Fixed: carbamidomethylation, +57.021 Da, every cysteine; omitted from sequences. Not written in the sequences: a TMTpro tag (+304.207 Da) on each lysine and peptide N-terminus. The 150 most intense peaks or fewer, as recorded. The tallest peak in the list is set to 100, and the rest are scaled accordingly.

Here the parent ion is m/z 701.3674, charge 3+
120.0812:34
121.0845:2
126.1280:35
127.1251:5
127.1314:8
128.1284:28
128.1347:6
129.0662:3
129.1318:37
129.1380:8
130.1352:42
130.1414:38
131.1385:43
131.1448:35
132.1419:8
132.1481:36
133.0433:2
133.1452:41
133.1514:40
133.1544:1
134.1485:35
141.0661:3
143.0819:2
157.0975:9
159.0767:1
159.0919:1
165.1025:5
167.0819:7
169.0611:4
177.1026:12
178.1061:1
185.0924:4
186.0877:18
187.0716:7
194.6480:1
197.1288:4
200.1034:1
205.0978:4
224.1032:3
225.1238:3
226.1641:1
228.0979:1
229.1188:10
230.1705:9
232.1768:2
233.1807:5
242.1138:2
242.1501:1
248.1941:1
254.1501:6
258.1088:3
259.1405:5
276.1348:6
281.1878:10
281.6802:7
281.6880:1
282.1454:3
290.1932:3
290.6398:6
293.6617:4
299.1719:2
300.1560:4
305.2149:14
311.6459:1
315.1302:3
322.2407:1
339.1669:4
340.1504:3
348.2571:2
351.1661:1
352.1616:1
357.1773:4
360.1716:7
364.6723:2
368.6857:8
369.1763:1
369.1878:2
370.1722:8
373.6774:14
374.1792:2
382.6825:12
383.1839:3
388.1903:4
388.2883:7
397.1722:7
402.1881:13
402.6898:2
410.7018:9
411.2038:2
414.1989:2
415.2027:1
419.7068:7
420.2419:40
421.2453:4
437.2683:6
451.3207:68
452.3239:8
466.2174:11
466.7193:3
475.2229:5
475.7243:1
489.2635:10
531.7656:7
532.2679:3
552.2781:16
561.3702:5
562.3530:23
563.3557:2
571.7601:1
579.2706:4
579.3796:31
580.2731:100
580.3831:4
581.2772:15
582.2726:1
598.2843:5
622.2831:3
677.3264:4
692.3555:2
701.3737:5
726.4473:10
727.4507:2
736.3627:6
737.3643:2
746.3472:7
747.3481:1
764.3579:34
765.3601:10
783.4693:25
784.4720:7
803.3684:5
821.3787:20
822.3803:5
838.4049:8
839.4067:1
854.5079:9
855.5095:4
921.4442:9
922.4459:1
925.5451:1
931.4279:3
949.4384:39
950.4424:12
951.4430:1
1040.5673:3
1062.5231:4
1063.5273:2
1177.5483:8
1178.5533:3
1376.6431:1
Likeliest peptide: DCPSGQLDAAGFQK
Certainty: firm, 99%
Not ruled out: none
Modified residues: only the fixed ones; Calculated monoisotopic mass: 2101.0759 Da; Explained intensity: 82%; Backbone bonds with an ion: 13 of 13; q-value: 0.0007; Protein match: Neuronal calcium sensor 1 (Ncs1, P62168); Protein positions: 37-50; Protein's organism: Rattus norvegicus; Precursor neutral mass: 2101.080 Da
Marked peaks: b2+ 580.27, y1+ 451.32, tag reporter 131.14, tag reporter 130.14, tag reporter 133.15, tag reporter 133.15, b1+ 420.24, b6+ 949.44, tag reporter 130.14, tag reporter 129.13, tag reporter 132.15, tag reporter 134.15, tag reporter 131.14, tag reporter 126.13, imm F 120.08, b4+ 764.36, y2+ 579.38, tag reporter 128.13, y4+ 783.47, y2-NH3+ 562.35, b5+ 821.38, internal-GQ 186.09, a2+ 552.28, b2+ 13C 581.28, intact tag 305.21, b6+ 13C 950.44, internal-GF-CO 177.10, internal-LD 229.12, y3+ 726.45, b4+ 13C 765.36, y5+ 854.51, a6+ 921.44, internal-PS-CO 157.10, tag reporter 132.14, y1+ 13C 452.32, tag reporter 127.13, b8+ 1177.55, internal-PSGQ 370.17, tag reporter 129.14, internal-DA 187.07, y2-NH3++ 281.68, y4+ 13C 784.47, b4-H2O+ 746.35, internal-PS-H2O 167.08, a4+ 736.36, internal-FQ 276.13, tag reporter 128.13, b5-H2O+ 803.37, y2-H2O+ 561.37, tag reporter 127.13, b5+ 13C 822.38, internal-PSGQLD 598.28, y2+ 13C 580.38, internal-QLD 357.18, b1+ 13C 421.25, b7+ 1062.52, internal-PS 185.09, internal-LDA 300.16, internal-GF 205.10, y5+ 13C 855.51, b3+ 677.33, internal-PSG-H2O 224.10, internal-DAA 258.11, internal-AG 129.07, b6-H2O+ 931.43, b8+ 13C 1178.55, y7+ 1040.57, internal-DAAG 315.13, y2++ 290.19, internal-GQLD 414.20, internal-PSG 242.11, internal-GQL 299.17, a4+ 13C 737.36, y2-NH3+ 13C 563.36, y3+ 13C 727.45, b7+ 13C 1063.53, internal-AA 143.08, imm F 13C 121.08, imm C(cam) 133.04, y1++ 226.16, y6+ 925.55, internal-DA-CO 159.08, tag reporter 133.15, b4-H2O+ 13C 747.35, internal-AAG 200.10, internal-GF-CO 13C 178.11, b11+ 1376.64, internal-QL 242.15, b6+ 13C2 951.44, a6+ 13C 922.45

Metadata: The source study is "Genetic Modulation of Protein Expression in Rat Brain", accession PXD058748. Taxon: Rattus norvegicus. Sample details: material: whole brain. The digest was prepared with trypsin. Instrument used: Orbitrap Fusion. Fragmentation used: HCD.